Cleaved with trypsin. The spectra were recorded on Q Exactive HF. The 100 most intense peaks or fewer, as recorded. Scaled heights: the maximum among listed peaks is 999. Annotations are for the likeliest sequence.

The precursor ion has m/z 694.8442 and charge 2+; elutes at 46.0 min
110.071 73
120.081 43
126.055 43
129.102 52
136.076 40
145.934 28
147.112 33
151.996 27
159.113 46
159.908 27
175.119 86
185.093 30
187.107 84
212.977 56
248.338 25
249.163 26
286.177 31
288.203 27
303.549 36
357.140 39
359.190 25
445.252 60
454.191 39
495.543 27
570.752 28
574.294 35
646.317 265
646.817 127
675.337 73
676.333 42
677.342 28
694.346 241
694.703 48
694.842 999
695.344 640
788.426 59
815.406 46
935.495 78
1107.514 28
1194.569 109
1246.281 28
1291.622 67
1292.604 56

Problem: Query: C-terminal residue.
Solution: Arginine, R.

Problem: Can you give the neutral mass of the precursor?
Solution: Result 1387.674 Da; calc: (m/z − 1.00728) × 2.

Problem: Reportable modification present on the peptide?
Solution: None to report.

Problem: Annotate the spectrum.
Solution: 175.119 [y1 +R] | 445.252 [y5] | 574.294 [y6 +E] | 675.337 [y7 +T] | 788.426 [y8 +L] | 935.495 [y9 +F] | 1194.569 [y12 +SGD] | 1291.622 [y13 +P] | 646.317 [y13^2+] | 454.191 [b5] | 694.842 [precursor^2+] | 185.093 [internal PS] | 357.140 [internal PSGD] | 120.081 [imm(F)] | 646.817 [y13^2+ iso1] | 695.344 [precursor^2+ iso1]

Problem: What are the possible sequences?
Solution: PPSGDFLTEGGGVR [confident]